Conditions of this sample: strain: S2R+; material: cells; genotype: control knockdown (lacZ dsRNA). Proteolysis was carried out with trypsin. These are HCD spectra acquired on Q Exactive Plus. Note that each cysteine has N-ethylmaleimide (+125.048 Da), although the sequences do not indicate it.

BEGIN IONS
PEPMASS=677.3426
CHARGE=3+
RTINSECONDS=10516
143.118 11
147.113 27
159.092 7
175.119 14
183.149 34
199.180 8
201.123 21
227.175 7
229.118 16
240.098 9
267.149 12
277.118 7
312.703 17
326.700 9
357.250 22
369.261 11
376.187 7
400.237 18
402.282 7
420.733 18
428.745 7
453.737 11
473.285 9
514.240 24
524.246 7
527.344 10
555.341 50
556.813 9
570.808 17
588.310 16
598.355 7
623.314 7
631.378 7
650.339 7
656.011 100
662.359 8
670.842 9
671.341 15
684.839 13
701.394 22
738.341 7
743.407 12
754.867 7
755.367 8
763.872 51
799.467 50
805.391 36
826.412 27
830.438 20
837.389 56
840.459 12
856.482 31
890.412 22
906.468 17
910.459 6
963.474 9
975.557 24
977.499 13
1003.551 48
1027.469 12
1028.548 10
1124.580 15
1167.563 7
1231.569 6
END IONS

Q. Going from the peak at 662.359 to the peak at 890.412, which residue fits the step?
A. Here the gap is 228.053, a match for cysteine (C) with N-ethylmaleimide with its residue mass of 228.057.

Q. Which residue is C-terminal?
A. Lysine, symbol K.

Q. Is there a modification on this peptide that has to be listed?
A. Yes, the peptide has oxidation on M13.

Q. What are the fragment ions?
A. 147.113: y1; 357.250: y3; 662.359: y6; 890.412: y7; 1027.469: y8; 514.240: y8++; 1231.569: y10; 738.341: y12++; 369.261: b3; 555.341: b4; 326.700: b5++; 799.467: b6; 400.237: b6++; 856.482: b7; 428.745: b7++; 1003.551: b8; 570.808: b9++; 684.839: b10++; 763.872: b12++; 837.389: b13++; 598.355: y6-CH4SO; 826.412: y7-CH4SO; 963.474: y8-CH4SO; 1167.563: y10-CH4SO; 754.867: b12-H2O++; 527.344: a4; 975.557: a8; 656.011: precursor-CH4SO+++; 671.341: precursor-H2O+++; 159.092: Imm-W; 755.367: b12-H2O++ iso1

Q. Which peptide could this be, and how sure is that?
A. RVLWPFGFHCTGM(ox)PIK
Match probability: 0.99